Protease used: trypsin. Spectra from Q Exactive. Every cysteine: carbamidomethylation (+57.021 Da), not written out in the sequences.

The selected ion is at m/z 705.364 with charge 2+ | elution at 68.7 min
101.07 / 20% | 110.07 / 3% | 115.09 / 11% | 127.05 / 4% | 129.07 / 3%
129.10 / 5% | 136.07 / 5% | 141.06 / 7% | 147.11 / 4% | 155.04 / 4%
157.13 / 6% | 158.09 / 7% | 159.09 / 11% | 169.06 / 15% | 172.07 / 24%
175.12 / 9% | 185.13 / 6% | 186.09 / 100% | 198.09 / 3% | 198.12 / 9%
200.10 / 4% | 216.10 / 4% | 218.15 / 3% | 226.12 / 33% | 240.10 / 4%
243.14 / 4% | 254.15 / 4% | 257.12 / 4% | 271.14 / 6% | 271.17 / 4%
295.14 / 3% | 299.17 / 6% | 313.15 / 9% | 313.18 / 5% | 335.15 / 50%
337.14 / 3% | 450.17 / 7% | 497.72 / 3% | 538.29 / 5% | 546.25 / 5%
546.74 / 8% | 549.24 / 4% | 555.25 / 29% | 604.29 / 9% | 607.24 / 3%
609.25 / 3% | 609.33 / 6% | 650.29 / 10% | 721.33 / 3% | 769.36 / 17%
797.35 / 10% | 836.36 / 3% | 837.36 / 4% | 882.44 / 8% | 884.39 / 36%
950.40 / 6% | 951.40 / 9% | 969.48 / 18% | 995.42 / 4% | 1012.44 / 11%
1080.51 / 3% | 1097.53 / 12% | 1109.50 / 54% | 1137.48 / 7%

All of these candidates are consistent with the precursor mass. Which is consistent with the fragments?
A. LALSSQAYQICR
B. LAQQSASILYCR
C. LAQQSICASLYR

(C)
b and y ions matched to peaks: 3 for A, 7 for B and 9 for C.

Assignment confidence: near certain, 99%
Labelled peaks: {"imm Q": 101.07, "imm Y": 136.07, "a2": 157.13, "y1-NH3": 158.09, "y1": 175.12, "b2": 185.13, "b3": 313.18, "y4": 538.29, "y10-H2O 2+": 604.29, "y5": 609.33, "y6": 769.36, "y7": 882.44, "y8": 969.48, "y9-NH3": 1080.51, "y9": 1097.53}
Further peaks fit a co-eluting peptide: ANIPQSFTVDCR/2 at m/z 704.34, with b2 186.09, b3 299.17, y2 335.15, y3 450.17, y4 549.24, y5 650.29, y6 797.35, y7 884.39, y8 1012.44, y9 1109.50